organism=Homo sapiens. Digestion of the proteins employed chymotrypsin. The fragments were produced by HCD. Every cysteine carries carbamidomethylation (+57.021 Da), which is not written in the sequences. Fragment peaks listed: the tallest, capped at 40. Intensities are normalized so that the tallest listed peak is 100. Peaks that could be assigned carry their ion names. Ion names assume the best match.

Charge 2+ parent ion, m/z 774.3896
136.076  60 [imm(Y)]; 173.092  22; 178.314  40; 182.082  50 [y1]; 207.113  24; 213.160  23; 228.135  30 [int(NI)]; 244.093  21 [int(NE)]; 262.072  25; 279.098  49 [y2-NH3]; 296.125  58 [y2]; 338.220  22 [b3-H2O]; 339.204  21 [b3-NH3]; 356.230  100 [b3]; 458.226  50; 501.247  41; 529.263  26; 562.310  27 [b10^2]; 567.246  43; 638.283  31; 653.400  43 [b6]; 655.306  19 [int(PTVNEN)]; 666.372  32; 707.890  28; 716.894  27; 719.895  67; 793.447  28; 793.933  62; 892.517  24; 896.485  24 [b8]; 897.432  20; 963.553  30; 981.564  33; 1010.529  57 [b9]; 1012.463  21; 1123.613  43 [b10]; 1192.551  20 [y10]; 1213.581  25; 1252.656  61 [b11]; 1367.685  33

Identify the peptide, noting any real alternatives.
KNIPTVNENLENY
Match probability: 99%
Could also be: none found